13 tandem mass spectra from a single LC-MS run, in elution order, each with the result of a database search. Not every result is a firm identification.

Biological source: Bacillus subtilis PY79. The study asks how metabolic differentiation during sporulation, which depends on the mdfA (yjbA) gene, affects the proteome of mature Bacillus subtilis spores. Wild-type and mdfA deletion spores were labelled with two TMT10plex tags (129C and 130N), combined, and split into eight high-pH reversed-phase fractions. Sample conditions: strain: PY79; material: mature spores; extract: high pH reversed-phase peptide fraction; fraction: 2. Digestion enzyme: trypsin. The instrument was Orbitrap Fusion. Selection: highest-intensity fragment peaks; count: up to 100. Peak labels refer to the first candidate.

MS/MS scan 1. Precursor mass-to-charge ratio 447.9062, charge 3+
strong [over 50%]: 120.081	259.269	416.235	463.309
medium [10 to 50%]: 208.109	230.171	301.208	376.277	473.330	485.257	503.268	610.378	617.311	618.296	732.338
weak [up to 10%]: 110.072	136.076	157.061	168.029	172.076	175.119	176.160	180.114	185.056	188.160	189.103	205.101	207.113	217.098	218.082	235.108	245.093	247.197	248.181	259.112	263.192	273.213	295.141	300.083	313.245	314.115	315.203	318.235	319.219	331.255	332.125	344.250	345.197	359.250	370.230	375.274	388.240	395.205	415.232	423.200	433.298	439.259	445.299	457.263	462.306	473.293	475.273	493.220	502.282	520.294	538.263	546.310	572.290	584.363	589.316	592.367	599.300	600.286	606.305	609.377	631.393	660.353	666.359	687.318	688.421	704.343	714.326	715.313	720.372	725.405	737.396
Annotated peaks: 120.081 -> immonium F, 207.113 -> int(FS-CO), 217.098 -> int(FS-H2O), 230.171 -> whole tag, 235.108 -> int(FS), 273.213 -> a1, 301.208 -> b1, 359.250 -> y1-NH3, 376.277 -> y1, 388.240 -> a2, 416.235 -> b2, 445.299 -> y2-H2O, 463.309 -> y2, 475.273 -> a3, 485.257 -> b3-H2O, 503.268 -> b3, 589.316 -> a4, 592.367 -> y3-H2O, 599.300 -> b4-H2O, 600.286 -> b4-NH3, 610.378 -> y3, 617.311 -> b4, 704.343 -> a5, 714.326 -> b5-H2O, 715.313 -> b5-NH3, 725.405 -> y4, 732.338 -> b5
Match: (tmt)-AN(deam)SNN(deam)FSK(tmt) (good, 95%)
Modified residues: a TMT 6/10/11-plex tag on the N-terminus, deamidation on N2, deamidation on N5 and a TMT 6/10/11-plex tag on K8
Protein match: Small, acid-soluble spore protein gamma-type (sspE, P07784)
Protein positions: 2-9
Protein's organism: Bacillus subtilis

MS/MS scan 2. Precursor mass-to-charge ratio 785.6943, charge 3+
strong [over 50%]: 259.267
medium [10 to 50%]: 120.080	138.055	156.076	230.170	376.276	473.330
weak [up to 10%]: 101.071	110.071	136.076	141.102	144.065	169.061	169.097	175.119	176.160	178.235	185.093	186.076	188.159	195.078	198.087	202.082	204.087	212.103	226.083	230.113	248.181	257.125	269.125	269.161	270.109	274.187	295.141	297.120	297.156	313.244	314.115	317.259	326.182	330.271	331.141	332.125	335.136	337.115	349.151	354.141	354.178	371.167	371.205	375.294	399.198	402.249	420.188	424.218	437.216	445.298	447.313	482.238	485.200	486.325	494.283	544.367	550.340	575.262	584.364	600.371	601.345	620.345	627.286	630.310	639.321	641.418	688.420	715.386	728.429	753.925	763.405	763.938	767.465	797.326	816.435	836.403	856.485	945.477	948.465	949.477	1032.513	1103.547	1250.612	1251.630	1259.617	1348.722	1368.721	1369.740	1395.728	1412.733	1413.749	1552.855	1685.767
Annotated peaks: 101.071 -> immonium Q, 110.071 -> immonium H, 120.080 -> immonium F, 156.076 -> y1, 202.082 -> b2, 269.161 -> y2, 326.182 -> y3, 331.141 -> b3-H2O, 332.125 -> b3-NH3, 349.151 -> b3, 420.188 -> b4, 437.216 -> y4-NH3, 639.321 -> y6, 836.403 -> y9-CH4SO, 1259.617 -> y13-CH4SO
Match: NSFAPAQGQMPPTQGGM(ox)GQQGLH (speculative, 35%) / NSFAPAQGQM(ox)PPTQGGMGQQGLH (speculative, 30%)

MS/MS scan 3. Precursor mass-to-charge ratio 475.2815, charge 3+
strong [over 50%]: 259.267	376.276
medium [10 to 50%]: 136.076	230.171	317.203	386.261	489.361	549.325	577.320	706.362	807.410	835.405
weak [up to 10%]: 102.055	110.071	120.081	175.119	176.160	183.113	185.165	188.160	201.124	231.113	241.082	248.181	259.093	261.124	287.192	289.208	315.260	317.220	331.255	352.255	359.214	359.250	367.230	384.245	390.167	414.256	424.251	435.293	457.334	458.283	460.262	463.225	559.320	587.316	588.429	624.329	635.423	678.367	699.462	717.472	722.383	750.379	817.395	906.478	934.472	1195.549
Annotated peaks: 102.055 -> immonium E, 136.076 -> immonium Y, 230.171 -> whole tag, 241.082 -> int(EE-H2O), 259.093 -> int(EE), 261.124 -> int(PY), 289.208 -> a1, 317.203 -> b1, 359.250 -> y1-NH3, 376.276 -> y1, 386.261 -> a2, 390.167 -> int(PYE), 414.256 -> b2, 489.361 -> y2, 549.325 -> a3, 577.320 -> b3, 588.429 -> y3, 678.367 -> a4, 699.462 -> y4-H2O, 706.362 -> b4, 717.472 -> y4, 807.410 -> a5, 817.395 -> b5-H2O, 835.405 -> b5, 906.478 -> a6, 934.472 -> b6
Match: (tmt)-SPYEEVLK(tmt) via the M+1 peak (firm, 99%)
Modified residues: a TMT 6/10/11-plex tag on the N-terminus and a TMT 6/10/11-plex tag on K8
Protein match: Homoserine dehydrogenase (hom, P19582)
Protein positions: 174-181
Protein's organism: Bacillus subtilis

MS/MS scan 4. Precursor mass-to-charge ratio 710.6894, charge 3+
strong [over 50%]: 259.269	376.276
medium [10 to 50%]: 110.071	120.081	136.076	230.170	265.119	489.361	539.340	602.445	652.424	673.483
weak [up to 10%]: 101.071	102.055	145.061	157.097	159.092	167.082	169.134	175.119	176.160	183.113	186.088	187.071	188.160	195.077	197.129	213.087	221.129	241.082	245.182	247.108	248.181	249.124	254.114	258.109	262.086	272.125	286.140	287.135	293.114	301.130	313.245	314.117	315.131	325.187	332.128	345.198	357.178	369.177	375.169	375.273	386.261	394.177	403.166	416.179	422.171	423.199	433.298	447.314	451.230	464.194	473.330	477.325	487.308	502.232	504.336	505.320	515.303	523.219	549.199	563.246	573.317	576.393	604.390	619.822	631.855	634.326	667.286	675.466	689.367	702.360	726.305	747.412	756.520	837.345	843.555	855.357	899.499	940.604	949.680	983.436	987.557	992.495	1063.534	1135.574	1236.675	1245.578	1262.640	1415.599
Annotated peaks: 101.071 -> immonium Q, 102.055 -> a1, 120.081 -> immonium F, 136.076 -> immonium Y, 230.170 -> whole tag, 245.182 -> y2 2+, 254.114 -> int(PSS-H2O), 265.119 -> a2, 272.125 -> int(PSS), 287.135 -> int(TGQ), 293.114 -> b2, 314.117 -> int(PSM(ox)-H2O), 315.131 -> int(GQE), 332.128 -> int(PSM(ox)), 369.177 -> int(PSSP), 376.276 -> y1, 403.166 -> int(PSM(ox)A), 416.179 -> int(TGQE), 422.171 -> b3-H2O, 489.361 -> y2, 523.219 -> b4-H2O, 602.445 -> y3, 673.483 -> y4, 726.305 -> b6, 756.520 -> y5-CH4SO, 837.345 -> b7-H2O, 843.555 -> y6-CH4SO, 855.357 -> b7, 940.604 -> y7-CH4SO, 992.495 -> y16-NH3 2+
Match: EYFTGQEPSSPSM(ox)ALLK(tmt) (fair, 80%)

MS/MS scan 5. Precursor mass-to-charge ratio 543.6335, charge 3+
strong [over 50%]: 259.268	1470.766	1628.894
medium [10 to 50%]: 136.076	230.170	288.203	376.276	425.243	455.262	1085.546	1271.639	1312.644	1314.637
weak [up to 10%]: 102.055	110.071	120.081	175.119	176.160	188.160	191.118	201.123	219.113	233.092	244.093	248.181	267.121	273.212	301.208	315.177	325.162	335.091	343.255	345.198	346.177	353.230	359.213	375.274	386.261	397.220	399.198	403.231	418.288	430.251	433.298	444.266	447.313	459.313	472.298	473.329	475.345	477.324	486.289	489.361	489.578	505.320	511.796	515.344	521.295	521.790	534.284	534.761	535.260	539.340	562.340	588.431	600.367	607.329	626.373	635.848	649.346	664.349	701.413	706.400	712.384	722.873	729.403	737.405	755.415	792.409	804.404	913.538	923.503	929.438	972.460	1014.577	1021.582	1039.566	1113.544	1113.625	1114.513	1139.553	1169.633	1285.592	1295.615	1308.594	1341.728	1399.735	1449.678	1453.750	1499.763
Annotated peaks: 102.055 -> immonium E, 120.081 -> immonium F, 230.170 -> whole tag, 359.213 -> b1, 376.276 -> y1, 433.298 -> y2, 562.340 -> y3, 607.329 -> b3, 635.848 -> y9 2+, 706.400 -> b4, 923.503 -> y6, 1169.633 -> y8, 1628.894 -> p
Match: (tmt)-ETFVPLEEGK(tmt) plus a sodium ion in place of a proton (+21.982 Da), site not determined (tentative, 40%)

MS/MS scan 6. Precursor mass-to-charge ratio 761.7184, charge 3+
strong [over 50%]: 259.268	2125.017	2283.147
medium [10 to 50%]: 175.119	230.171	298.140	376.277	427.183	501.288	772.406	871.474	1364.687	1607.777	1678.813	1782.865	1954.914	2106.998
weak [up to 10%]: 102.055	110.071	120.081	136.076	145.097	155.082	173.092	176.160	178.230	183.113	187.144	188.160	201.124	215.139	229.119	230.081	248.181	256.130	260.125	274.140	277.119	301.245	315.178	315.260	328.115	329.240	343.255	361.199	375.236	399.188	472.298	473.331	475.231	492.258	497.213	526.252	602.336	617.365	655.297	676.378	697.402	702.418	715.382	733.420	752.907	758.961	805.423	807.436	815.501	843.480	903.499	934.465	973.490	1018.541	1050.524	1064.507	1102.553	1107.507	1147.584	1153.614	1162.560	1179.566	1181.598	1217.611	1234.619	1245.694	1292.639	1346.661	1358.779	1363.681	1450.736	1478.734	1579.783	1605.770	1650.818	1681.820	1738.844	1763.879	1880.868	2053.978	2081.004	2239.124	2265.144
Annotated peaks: nothing assigned
Match: unknown

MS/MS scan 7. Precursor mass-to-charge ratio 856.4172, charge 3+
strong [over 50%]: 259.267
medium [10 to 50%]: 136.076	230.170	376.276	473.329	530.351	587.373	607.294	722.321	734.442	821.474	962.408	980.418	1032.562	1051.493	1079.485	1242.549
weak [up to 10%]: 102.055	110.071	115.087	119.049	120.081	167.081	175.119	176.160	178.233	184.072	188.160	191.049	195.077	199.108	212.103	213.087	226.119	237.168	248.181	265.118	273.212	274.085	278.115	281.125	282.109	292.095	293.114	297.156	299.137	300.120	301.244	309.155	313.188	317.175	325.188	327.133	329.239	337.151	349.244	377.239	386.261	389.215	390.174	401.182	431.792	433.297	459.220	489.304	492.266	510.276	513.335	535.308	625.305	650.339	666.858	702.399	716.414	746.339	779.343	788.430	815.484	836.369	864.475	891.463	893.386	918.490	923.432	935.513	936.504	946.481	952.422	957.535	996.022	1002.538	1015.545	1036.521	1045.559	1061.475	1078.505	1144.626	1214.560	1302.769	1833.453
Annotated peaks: 102.055 -> immonium E, 120.081 -> immonium F, 136.076 -> immonium Y, 212.103 -> int(PN), 230.170 -> whole tag, 237.168 -> y2 2+, 265.118 -> int(YE-CO), 281.125 -> int(PNS-H2O), 293.114 -> int(YE), 299.137 -> int(PNS), 327.133 -> int(YY), 349.244 -> a1, 376.276 -> y1, 377.239 -> b1, 473.329 -> y2, 492.266 -> b2, 530.351 -> y3, 587.373 -> y4, 607.294 -> b3, 722.321 -> b4, 734.442 -> y5, 779.343 -> b5, 821.474 -> y6, 836.369 -> b6, 893.386 -> b7, 918.490 -> y7-NH3, 935.513 -> y7, 952.422 -> a8, 962.408 -> b8-H2O, 980.418 -> b8, 1015.545 -> y8-NH3, 1032.562 -> y8, 1051.493 -> a9, 1061.475 -> b9-H2O, 1079.485 -> b9, 1214.560 -> a10, 1242.549 -> b10
Match: (tmt)-FDDN(deam)GGGSVYYEPNSFGGPK(tmt) via the M+1 peak (good, 90%)
Modified residues: a TMT 6/10/11-plex tag on the N-terminus, deamidation on N4 and a TMT 6/10/11-plex tag on K20
Protein match: Vegetative catalase (katA, P26901)
Protein positions: 372-391
Protein's organism: Bacillus subtilis

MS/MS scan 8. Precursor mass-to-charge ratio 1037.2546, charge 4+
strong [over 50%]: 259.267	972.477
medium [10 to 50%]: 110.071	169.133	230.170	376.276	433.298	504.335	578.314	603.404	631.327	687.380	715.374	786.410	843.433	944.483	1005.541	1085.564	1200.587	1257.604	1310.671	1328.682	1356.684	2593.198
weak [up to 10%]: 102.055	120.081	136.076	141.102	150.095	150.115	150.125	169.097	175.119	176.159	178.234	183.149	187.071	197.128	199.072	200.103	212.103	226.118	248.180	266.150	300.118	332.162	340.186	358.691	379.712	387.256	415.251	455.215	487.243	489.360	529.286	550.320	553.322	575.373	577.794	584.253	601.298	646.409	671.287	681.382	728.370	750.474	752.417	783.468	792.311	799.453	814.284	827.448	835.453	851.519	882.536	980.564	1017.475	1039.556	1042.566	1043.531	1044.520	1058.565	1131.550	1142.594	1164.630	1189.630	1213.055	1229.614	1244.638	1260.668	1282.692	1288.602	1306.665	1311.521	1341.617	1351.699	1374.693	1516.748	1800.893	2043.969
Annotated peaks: 102.055 -> immonium E, 110.071 -> immonium H, 175.119 -> y1, 230.170 -> whole tag, 553.322 -> y4, 631.327 -> b4, 681.382 -> y5, 752.417 -> y6, 799.453 -> a6, 827.448 -> b6, 1043.531 -> b8, 1142.594 -> b9, 1800.893 -> b15-H2O
Match: (tmt)-DGQTPVSEVM(ox)STELVSGNPNMSLEDASQLMAQHQIR via the M+1 peak (speculative, 35%) / (tmt)-DGQTPVSEVMSTELVSGNPNM(ox)SLEDASQLMAQHQIR via the M+1 peak (speculative, 30%) / (tmt)-DGQTPVSEVMSTELVSGNPNMSLEDASQLM(ox)AQHQIR via the M+1 peak (speculative, 20%)
Protein match: CBS domain-containing protein YhcV (yhcV, P54606)
Protein positions: 63-98
Protein's organism: Bacillus subtilis

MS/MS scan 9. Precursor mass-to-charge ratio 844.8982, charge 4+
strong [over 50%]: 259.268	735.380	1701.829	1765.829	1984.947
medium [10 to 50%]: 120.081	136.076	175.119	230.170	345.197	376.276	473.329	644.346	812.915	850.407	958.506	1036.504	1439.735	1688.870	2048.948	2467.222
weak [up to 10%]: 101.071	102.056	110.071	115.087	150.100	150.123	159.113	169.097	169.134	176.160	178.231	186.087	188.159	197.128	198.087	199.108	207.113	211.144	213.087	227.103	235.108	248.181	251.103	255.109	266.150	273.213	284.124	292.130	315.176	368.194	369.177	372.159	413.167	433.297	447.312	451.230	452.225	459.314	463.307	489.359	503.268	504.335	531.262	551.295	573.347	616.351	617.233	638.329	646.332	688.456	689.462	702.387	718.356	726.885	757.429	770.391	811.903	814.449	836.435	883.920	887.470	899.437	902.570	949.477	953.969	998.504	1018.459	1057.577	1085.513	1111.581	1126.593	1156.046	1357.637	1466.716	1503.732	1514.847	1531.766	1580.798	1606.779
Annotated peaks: 101.071 -> immonium Q, 102.056 -> immonium E, 120.081 -> immonium F, 136.076 -> immonium Y, 175.119 -> y1, 230.170 -> whole tag, 284.124 -> int(DPA), 345.197 -> b1, 368.194 -> y6 2+, 452.225 -> y3, 503.268 -> a3, 531.262 -> b3, 551.295 -> y4, 616.351 -> a4, 638.329 -> y5, 644.346 -> b4, 646.332 -> b10 2+, 718.356 -> y6-NH3, 735.380 -> y6, 757.429 -> b5, 814.449 -> b6, 850.407 -> y7, 949.477 -> y8, 1036.504 -> y9, 1439.735 -> b12-CH4SO, 1503.732 -> b12, 1701.829 -> b14-CH4SO, 1765.829 -> b14, 1984.947 -> b17-CH4SO, 2048.948 -> b17
Match: (tmt)-N(deam)GEILGM(ox)SSRPDFDPADYQSVDPSVYNR via the M+1 peak (good, 90%)
Modified residues: a TMT 6/10/11-plex tag on the N-terminus, deamidation on N1 and oxidation on M7
Protein match: Stage V sporulation protein D (spoVD, Q03524)
Protein positions: 255-282
Protein's organism: Bacillus subtilis

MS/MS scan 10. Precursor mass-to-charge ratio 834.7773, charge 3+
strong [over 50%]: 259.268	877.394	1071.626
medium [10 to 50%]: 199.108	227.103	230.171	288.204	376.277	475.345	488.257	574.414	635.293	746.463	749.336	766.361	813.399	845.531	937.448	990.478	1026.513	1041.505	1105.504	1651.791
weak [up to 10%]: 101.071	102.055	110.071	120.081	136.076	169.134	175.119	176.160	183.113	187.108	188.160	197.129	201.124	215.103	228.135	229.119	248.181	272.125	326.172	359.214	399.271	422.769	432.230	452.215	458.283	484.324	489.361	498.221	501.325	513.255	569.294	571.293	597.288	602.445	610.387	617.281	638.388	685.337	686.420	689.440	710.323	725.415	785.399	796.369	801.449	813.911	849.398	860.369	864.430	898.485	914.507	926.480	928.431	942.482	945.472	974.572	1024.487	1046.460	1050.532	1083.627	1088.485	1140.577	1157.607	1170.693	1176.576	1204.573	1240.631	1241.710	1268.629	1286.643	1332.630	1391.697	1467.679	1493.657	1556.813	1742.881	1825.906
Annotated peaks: 101.071 -> immonium Q, 102.055 -> immonium E, 169.134 -> int(VP-CO), 187.108 -> int(DV-CO), 197.129 -> int(VP), 199.108 -> int(PE-CO), 201.124 -> int(ID-CO), 215.103 -> int(DV), 227.103 -> int(PE), 228.135 -> int(VQ), 229.119 -> int(ID), 230.171 -> whole tag, 272.125 -> int(VGD), 326.172 -> int(VPE), 359.214 -> b1, 376.277 -> y1, 475.345 -> y2, 488.257 -> b2, 498.221 -> int(PEVGD), 571.293 -> b3-CH4SO, 574.414 -> y3, 597.288 -> int(PEVGDV), 617.281 -> b3-H2O, 635.293 -> b3, 685.337 -> b4-CH4SO, 689.440 -> y4, 746.463 -> y5, 749.336 -> b4, 813.399 -> b5-CH4SO, 845.531 -> y6, 849.398 -> a5, 860.369 -> b5-NH3, 877.394 -> b5, 926.480 -> b6-CH4SO, 974.572 -> y7, 990.478 -> b6, 1041.505 -> b7-CH4SO, 1071.626 -> y8, 1088.485 -> b7-NH3, 1105.504 -> b7, 1140.577 -> b8-CH4SO, 1170.693 -> y9, 1176.576 -> a8, 1204.573 -> b8, 1268.629 -> b9-CH4SO, 1332.630 -> b9
Match: (tmt)-EEM(ox)NQIDVQVPEVGDVVK(tmt) (firm, 99%)
Modified residues: a TMT 6/10/11-plex tag on the N-terminus, oxidation on M3 and a TMT 6/10/11-plex tag on K18
Protein match: Small ribosomal subunit protein bS1 homolog (ypfD, P38494)
Protein positions: 3-20
Protein's organism: Bacillus subtilis
Peptide ends: one end was not made by the enzyme

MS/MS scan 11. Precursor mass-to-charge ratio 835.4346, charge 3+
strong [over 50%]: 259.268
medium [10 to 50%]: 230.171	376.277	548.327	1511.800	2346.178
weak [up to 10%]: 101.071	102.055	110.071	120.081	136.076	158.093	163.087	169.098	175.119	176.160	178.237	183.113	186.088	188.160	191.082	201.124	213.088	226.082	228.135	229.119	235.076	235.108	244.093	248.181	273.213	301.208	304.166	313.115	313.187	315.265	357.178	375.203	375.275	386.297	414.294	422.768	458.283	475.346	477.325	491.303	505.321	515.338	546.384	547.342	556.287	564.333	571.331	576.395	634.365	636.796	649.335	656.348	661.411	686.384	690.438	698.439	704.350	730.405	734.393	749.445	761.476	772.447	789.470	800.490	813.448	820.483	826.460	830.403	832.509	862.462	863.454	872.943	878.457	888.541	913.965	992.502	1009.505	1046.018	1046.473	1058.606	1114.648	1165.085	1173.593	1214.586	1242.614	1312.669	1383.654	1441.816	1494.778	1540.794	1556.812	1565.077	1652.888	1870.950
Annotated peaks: 101.071 -> immonium Q, 102.055 -> immonium E, 136.076 -> immonium Y, 230.171 -> whole tag, 273.213 -> a1, 301.208 -> b1, 376.277 -> y1, 386.297 -> a2, 414.294 -> b2, 505.321 -> y2, 515.338 -> b3, 634.365 -> y3, 730.405 -> y4-H2O, 749.445 -> b5, 820.483 -> b6, 913.965 -> y14 2+, 1046.018 -> y16 2+, 1870.950 -> b15
Match: (tmt)-AITYAALQENVDLTNEEK(tmt) with an aluminium ion in place of three protons (+23.958 Da) (unlocalised) (good, 90%)
Protein match: Cytidylate kinase (cmk, A3F449)
Protein positions: 41-58
Protein's organism: Bacillus subtilis

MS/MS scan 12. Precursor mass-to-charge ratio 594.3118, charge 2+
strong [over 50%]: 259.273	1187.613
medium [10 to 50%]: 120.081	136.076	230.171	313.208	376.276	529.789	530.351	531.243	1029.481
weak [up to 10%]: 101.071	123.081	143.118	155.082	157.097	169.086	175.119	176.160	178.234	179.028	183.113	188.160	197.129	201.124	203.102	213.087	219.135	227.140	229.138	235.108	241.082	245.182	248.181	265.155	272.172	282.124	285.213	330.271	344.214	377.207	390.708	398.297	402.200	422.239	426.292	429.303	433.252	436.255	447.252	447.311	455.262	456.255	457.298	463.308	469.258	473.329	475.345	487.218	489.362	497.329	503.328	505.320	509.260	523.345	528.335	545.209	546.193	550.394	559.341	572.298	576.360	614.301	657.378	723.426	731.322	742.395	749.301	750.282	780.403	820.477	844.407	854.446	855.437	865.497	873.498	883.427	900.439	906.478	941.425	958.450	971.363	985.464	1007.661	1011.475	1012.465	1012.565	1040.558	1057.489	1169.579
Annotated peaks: nothing assigned
Match: no peptide assigned

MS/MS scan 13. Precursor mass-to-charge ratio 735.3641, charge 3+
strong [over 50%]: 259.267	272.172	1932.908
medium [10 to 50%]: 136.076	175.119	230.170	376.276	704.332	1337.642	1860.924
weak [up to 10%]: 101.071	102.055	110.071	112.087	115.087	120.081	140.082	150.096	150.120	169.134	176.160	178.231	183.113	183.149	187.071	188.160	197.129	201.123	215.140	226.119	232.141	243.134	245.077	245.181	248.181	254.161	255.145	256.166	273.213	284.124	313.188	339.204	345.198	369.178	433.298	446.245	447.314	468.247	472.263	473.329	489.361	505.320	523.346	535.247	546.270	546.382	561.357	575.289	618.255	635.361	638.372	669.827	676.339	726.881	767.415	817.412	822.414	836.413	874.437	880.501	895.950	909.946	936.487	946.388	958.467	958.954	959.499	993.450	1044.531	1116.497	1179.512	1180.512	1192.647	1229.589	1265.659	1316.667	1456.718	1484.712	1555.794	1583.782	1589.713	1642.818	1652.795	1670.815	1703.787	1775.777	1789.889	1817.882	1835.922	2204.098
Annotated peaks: 102.055 -> immonium E, 112.087 -> immonium R-NH3, 120.081 -> immonium F, 175.119 -> y1, 215.140 -> int(EL-CO), 230.170 -> whole tag, 243.134 -> int(EL), 254.161 -> y2-H2O, 255.145 -> y2-NH3, 272.172 -> y2, 345.198 -> b1, 446.245 -> b2, 575.289 -> b3, 676.339 -> a4, 704.332 -> b4, 817.412 -> b5, 874.437 -> b6, 1337.642 -> b11, 1456.718 -> a12, 1484.712 -> b12, 1555.794 -> a13, 1583.782 -> b13, 1642.818 -> a14, 1652.795 -> b14-H2O, 1670.815 -> b14, 1789.889 -> a15, 1817.882 -> b15, 1932.908 -> b16
Match: (tmt)-DTEELGIGVGDFVSFDPR and a sodium ion in place of a proton (+21.982 Da), position not fixed by the fragments (good, 90%)
Protein match: Putative aminopeptidase YhfE (yhfE, O07603)
Protein positions: 153-170
Protein's organism: Bacillus subtilis